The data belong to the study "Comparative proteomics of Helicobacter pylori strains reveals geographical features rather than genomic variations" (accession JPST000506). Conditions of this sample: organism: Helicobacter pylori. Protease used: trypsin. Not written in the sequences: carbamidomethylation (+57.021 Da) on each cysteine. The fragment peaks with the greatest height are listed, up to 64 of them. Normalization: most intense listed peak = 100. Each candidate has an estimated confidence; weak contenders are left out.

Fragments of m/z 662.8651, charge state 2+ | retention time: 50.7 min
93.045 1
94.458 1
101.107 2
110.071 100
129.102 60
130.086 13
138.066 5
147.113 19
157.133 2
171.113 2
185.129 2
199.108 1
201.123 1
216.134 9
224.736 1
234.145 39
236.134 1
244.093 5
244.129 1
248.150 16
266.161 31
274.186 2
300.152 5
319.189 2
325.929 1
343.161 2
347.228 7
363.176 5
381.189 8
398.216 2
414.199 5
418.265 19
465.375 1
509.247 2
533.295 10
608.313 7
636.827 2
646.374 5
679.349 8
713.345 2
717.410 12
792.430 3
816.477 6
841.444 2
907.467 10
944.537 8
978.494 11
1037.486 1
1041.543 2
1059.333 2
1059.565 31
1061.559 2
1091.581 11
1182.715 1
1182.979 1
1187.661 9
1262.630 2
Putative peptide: HKDQVALDALSK (confidence 99%)
PTMs: none
Calculated mass: 1323.7147 Da
Precursor mass error: +0.7 ppm
Share of listed intensity explained: 94%
Cleavages seen: 11 of 11
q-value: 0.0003
Neutral mass: 1323.716 Da
Peak assignments: 110.071 is imm. H; 129.102 is y1-H2O; 234.145 is y2; 1059.565 is y10; 266.161 is b2; 147.113 is y1; 418.265 is y4; 248.150 is b2-H2O; 130.086 is y1-NH3; 717.410 is y7; 978.494 is b9; 1091.581 is b10; 533.295 is y5; 907.467 is b8; 216.134 is y2-H2O; 1187.661 is y11; 381.189 is b3; 944.537 is y9; 679.349 is b6; 347.228 is y3; 608.313 is b5; 816.477 is y8; 363.176 is b3-H2O; 646.374 is y6; 244.093 is int DQ; 300.152 is int ALD; 414.199 is int DQVA; 792.430 is b7; 509.247 is b4; 157.133 is int AL-CO; 343.161 is int DQV; 185.129 is int AL; 171.113 is int VA; 101.107 is imm. K; 1041.543 is y10-H2O; 244.129 is int KD; 201.123 is int LS